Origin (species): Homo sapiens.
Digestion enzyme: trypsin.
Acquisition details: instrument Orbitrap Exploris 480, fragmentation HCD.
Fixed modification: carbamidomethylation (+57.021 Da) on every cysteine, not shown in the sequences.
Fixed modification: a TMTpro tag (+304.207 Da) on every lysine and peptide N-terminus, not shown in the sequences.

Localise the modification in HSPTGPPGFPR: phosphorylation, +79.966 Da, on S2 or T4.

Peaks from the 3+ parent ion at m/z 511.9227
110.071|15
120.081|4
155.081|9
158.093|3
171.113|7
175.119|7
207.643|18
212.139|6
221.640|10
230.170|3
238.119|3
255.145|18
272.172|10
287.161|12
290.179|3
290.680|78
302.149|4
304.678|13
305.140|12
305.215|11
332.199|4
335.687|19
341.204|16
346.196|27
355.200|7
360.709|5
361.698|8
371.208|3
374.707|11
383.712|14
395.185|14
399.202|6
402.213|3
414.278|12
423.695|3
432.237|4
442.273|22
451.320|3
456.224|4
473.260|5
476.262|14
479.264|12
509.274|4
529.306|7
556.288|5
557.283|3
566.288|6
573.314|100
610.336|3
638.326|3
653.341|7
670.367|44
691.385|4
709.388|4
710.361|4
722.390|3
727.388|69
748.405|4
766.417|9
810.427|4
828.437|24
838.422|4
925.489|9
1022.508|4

The fragment evidence, b2++ at 305.140, y8 at 828.437 and y9 at 925.489, agrees with S2 but not with T4. The site is S2, and the peptide is written HS[Phospho]PTGPPGFPR.

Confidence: confident
Assigned peaks:
175.119	y1 +R
272.172	y2 +P
476.262	y4 +GF
573.314	y5 +P
287.161	y5++
670.367	y6 +P
335.687	y6++
727.388	y7 +G
828.437	y8 +T
925.489	y9 +P
442.273	b1 +H
221.640	b1++
305.140	b2++ +S[Phospho]
158.093	y1-NH3
255.145	y2-NH3
402.213	y3-NH3
556.288	y5-NH3
653.341	y6-NH3
710.361	y7-NH3
810.427	y8-H2O
304.678	b3-H3PO4++
355.200	b4-H3PO4++
395.185	b4-H2O++
766.417	b5-H3PO4
383.712	b5-H3PO4++
423.695	b5-H2O++
432.237	b6-H3PO4++
509.274	b8-H3PO4++
414.278	a1
479.264	precursor-H3PO4+++
155.081	int GP
302.149	int PGF
399.202	int PPGF
110.071	immonium H
120.081	immonium F
305.215	cleaved tag